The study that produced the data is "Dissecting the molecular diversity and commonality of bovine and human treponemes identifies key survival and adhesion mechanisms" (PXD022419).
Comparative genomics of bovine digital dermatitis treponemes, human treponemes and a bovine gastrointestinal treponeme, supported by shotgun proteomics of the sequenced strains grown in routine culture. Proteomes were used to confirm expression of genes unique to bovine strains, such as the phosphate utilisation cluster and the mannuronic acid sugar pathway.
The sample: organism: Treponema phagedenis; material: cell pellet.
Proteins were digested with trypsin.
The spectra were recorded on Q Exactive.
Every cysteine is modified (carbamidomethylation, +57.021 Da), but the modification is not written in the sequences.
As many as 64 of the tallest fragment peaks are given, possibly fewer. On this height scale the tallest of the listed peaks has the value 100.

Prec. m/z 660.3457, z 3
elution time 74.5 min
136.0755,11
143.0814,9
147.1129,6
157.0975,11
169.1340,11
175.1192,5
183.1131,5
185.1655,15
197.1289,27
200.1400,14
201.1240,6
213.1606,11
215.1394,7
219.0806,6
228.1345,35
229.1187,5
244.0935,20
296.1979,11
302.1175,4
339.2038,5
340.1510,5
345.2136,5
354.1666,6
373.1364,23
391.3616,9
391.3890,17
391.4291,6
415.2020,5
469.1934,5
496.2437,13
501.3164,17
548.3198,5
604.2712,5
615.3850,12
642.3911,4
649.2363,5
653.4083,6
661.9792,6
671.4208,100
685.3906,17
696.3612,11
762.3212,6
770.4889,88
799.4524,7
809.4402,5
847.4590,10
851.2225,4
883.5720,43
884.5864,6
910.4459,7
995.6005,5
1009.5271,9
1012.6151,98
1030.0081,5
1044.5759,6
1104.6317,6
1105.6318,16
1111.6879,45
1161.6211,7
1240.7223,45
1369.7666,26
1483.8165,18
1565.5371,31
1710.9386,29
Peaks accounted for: 147.1129 = y1, 496.2437 = y4, 696.3612 = y6, 809.4402 = y7, 1104.6317 = y10, 219.0806 = b2, 649.2363 = b6, 762.3212 = b7, 1483.8165 = b14, 136.0755 = Imm-Y
Ranking:
#1 SMEPGM[Oxidation]IIPVVITVYADK - 85%
Mods: oxidation on M6; Chemical formula: C89H147N19O27S2; Theoretical neutral mass: 1978.0155 Da; Explained intensity: 8%; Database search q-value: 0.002; Protein match: Large ribosomal subunit protein uL11 (rplK, A0A0B7GUF1); Neutral mass: 1978.015 Da